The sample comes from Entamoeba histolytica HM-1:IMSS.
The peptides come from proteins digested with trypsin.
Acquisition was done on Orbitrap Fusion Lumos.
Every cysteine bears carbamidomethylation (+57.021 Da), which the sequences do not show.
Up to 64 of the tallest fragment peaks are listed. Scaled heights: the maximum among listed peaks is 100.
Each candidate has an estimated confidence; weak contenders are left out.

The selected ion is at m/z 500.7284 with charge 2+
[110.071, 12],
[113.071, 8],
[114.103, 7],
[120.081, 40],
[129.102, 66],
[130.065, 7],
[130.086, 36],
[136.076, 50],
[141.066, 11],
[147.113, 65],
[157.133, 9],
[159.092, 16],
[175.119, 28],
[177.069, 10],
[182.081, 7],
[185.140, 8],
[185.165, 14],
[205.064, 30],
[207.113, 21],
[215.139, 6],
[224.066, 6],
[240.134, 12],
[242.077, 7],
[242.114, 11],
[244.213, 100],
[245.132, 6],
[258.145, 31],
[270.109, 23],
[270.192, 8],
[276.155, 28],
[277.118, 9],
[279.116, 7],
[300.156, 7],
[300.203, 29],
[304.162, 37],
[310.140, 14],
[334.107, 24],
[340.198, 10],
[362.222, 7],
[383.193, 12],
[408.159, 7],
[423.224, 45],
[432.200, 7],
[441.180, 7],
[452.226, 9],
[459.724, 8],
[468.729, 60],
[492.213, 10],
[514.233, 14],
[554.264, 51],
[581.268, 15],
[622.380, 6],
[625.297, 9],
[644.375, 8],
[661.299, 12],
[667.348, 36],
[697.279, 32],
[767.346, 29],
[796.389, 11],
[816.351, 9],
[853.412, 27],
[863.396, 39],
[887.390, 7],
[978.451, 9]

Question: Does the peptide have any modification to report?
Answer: Yes, report oxidation on M1.

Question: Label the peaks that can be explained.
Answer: 129.102 -> y1-18 | 147.113 -> y1 | 468.729 -> prec-64^2+ | 554.264 -> y4 | 423.224 -> y3 | 120.081 -> imm. F | 667.348 -> y5 | 130.086 -> y1-17 | 258.145 -> y2-18 | 205.064 -> b2 | 276.155 -> y2 | 853.412 -> y7 | 334.107 -> b3 | 270.109 -> b3-64 | 514.233 -> b5-64 | 661.299 -> b6-64 | 383.193 -> b4-64 | 141.066 -> b2-64 | 796.389 -> y6 | 492.213 -> prec-17^2+ | 177.069 -> a2 | 408.159 -> int. MFE | 300.156 -> int. GEI

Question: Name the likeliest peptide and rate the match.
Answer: M[Oxidation]GEIMFEK (99%)